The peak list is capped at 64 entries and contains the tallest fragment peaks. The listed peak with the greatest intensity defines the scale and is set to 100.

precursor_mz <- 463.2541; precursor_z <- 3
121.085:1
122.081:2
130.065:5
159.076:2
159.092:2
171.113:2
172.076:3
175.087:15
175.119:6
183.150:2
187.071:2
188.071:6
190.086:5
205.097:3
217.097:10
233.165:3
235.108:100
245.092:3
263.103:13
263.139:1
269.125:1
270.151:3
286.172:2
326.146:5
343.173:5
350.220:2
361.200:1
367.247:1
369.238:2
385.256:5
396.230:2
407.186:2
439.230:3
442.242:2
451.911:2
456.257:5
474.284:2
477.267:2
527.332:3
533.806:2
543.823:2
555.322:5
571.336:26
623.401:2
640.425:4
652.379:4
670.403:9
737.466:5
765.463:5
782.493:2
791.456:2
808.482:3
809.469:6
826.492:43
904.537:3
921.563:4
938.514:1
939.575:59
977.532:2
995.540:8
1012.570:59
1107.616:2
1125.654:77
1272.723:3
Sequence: DFLGERVPIRW
ID confidence: almost certain
Modified residues: none; Formula: C65H98N18O16; Calculated mass: 1386.7408 Da; Mass error: -0.3 ppm; Bonds covered: 8 of 10; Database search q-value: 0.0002; Source protein: Uncharacterized protein R144.12 (R144.12, Q629J5); Position in protein: 144-154; Residues whose order the peaks leave open: G4-R6
Interpreted peaks:
y1: 205.097
y2: 361.200
y3: 474.284
y4: 571.336
y4 2+: 286.172
y5: 670.403
y8: 1012.570
y9: 1125.654
y10: 1272.723
b2: 263.103
y7-NH3: 938.514
y8-NH3: 995.540
b2-H2O: 245.092
a2: 235.108
int GE-CO: 159.076
int LG: 171.113
int GE: 187.071
int GER: 343.173
int PIR: 367.247
int GERV: 442.242
int LGER: 456.257
Imm-W: 159.092

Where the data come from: Derived from Caenorhabditis elegans. Proteolytic enzyme: chymotrypsin.